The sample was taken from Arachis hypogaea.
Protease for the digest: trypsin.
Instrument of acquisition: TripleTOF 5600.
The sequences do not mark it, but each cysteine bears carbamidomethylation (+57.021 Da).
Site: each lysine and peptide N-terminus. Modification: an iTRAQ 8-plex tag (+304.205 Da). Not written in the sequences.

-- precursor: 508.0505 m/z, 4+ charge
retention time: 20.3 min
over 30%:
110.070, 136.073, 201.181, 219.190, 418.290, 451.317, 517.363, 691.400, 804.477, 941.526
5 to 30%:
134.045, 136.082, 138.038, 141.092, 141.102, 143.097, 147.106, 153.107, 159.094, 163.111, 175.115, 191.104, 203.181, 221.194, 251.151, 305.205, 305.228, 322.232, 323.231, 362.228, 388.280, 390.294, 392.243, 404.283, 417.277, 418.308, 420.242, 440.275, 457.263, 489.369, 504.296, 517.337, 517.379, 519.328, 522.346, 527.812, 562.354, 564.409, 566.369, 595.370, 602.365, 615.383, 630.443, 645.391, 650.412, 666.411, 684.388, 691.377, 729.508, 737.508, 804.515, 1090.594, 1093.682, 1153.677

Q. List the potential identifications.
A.
1) SAVEIHLVVDPNK (0.99)

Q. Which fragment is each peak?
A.
m/z 451.32: y1
m/z 110.07: imm H
m/z 941.53: b6
m/z 804.48: b5
m/z 691.40: b4
m/z 684.39: b10²⁺
m/z 392.24: b1
m/z 1153.68: b8
m/z 562.35: b3
m/z 527.81: b7²⁺
m/z 645.39: y3-NH3

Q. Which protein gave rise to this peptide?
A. Phosphatidylinositol-glycan biosynthesis class X protein (Ahy_A06g030659, A0A445CWY4), residues 524 to 536 (not unique: other genes encoding it, 2).

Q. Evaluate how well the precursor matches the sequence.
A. The mass error is -4.9 ppm, as the calculated m/z is 508.0530.

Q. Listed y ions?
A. y1.

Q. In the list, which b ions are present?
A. b1, b3, b4, b5, b6, b7, b8 and b10.